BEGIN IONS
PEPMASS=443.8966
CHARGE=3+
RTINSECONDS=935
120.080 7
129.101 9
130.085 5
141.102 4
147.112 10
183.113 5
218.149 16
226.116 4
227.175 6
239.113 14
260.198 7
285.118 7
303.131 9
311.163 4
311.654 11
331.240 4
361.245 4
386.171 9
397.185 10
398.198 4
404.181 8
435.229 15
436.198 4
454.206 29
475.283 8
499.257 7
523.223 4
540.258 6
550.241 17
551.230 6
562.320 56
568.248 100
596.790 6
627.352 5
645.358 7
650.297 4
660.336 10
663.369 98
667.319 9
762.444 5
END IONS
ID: HTTGGNVTSNTIK, firm, 99%
Modifications: none
Chemical formula: C54H92N18O21
Calculated mass: 1328.6684 Da
Error: -0.4 ppm
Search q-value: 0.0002
Order not fixed by the main ion series: H1-T2, T3-G4
Interpreted peaks:
y1-H2O	129.101
y1-NH3	130.085
y1	147.112
b2	239.113
y2	260.198
internal TSN-H2O	285.118
internal TSN	303.131
y3	361.245
b4	397.185
internal TSNT	404.181
b5-H2O	436.198
b5	454.206
y4	475.283
b6-H2O	550.241
b6-NH3	551.230
y5	562.320
b6	568.248
y6-H2O	645.358
b7-NH3	650.297
y6	663.369
b7	667.319
y7	762.444

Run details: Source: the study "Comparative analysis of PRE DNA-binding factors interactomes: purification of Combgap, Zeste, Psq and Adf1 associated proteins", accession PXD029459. Sample origin: Drosophila melanogaster. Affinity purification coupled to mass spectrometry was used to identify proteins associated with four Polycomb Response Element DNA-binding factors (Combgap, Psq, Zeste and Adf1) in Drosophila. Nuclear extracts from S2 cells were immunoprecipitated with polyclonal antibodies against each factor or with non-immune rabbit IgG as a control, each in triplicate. Recorded for this sample: strain: S2 cells; material: nuclear extract; extract: immunoprecipitation eluate. The digesting enzyme was trypsin. Measurements were performed with Orbitrap Fusion Lumos as the instrument.